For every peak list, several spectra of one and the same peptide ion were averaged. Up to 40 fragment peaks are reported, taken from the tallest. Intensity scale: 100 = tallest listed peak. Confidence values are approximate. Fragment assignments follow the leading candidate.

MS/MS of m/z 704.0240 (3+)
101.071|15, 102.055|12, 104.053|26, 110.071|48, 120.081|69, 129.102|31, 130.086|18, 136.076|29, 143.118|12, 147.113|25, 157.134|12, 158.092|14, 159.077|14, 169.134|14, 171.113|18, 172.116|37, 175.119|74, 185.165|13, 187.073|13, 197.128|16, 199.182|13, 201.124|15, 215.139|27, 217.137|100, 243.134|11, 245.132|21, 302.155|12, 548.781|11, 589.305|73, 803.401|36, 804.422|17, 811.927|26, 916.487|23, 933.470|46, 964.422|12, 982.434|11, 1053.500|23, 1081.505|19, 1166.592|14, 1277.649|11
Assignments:
m/z 175.119: y1
m/z 589.305: y5
m/z 803.401: y7
m/z 916.487: y8
m/z 933.470: y19^2+
m/z 245.132: b2
m/z 302.155: b3
m/z 982.434: b11
m/z 1081.505: b12
m/z 158.092: y1-17
m/z 964.422: b11-18
m/z 217.137: a2
m/z 1053.500: a12
m/z 143.118: internal-LG-28
m/z 171.113: internal-LG
m/z 201.124: internal-VT
m/z 104.053: imm M
Leading candidate: MLGADGVTAGSVLLVDSVNNR + a sodium ion in place of a proton (+21.982 Da) (site open)
Posterior probability: 90%
Alternatives: none
Protein match: Penicillin-binding protein activator LpoB (lpoB, P0AB38); Position in protein: 91-111; Organism: Escherichia coli

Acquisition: The sample analysed here came from Escherichia coli. Fragment ions were generated by HCD.